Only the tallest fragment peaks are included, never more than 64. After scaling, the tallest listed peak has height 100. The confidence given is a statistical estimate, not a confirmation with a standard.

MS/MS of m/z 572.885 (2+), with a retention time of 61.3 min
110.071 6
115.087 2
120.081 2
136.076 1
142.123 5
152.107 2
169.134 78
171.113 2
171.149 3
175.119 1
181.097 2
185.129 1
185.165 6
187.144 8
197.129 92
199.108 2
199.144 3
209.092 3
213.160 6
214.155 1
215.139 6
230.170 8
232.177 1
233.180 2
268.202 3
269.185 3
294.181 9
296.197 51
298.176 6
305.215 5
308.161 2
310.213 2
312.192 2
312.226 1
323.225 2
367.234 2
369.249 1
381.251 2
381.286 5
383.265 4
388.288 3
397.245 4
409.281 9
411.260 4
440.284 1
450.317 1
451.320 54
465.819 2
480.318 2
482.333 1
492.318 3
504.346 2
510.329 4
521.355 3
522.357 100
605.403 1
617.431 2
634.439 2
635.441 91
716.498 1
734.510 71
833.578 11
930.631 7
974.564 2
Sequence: LTPVVLAK[TMTpro]
P(correct): 99%
Modifications: a TMTpro tag on K8
Molecular formula: C48[13C]7H98N10[15N]2O13
Monoisotopic mass: 1143.7552 Da
Bonds covered: 6 of 7
Source protein: Dynactin subunit 2 (Dctn2, Q6AYH5)
Position in protein: 133-140
Protein's organism: Rattus norvegicus
Measured neutral mass: 1143.755 Da
Assignments: 522.357 is y(2), 197.129 is b(2)-H2O, 635.441 is y(3), 734.510 is y(4), 451.320 is y(1), 296.197 is PVV internal, 833.578 is y(5), 409.281 is PVVL internal, 294.181 is b(3)-H2O, 187.144 is a(2), 930.631 is y(6), 215.139 is b(2), 185.165 is VL-CO internal, 298.176 is TPV internal, 213.160 is VL internal, 305.215 is intact tag, 411.260 is b(4), 510.329 is b(5), 397.245 is TPVV internal, 383.265 is a(4), 492.318 is b(5)-H2O, 171.149 is VV-CO internal, 199.144 is VV internal, 199.108 is TP internal, 465.819 is y(6)(2+), 480.318 is PVVLA internal, 312.192 is b(3), 504.346 is y(2)-H2O, 181.097 is TP-H2O internal, 171.113 is TP-CO internal, 617.431 is y(3)-H2O, 312.226 is VVL internal, 185.129 is LA internal, 605.403 is b(6)-H2O, 482.333 is a(5), 716.498 is y(4)-H2O

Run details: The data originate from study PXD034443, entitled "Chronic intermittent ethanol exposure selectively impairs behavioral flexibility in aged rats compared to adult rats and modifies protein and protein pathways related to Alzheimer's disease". The sample was obtained from Rattus norvegicus. Experimental condition: material: hippocampus; time: young adult (8 weeks old at start); tmt mix: ethanol gavage and water gavage rats; fraction: 11. Digestion enzyme: trypsin. The data come from Q Exactive HF.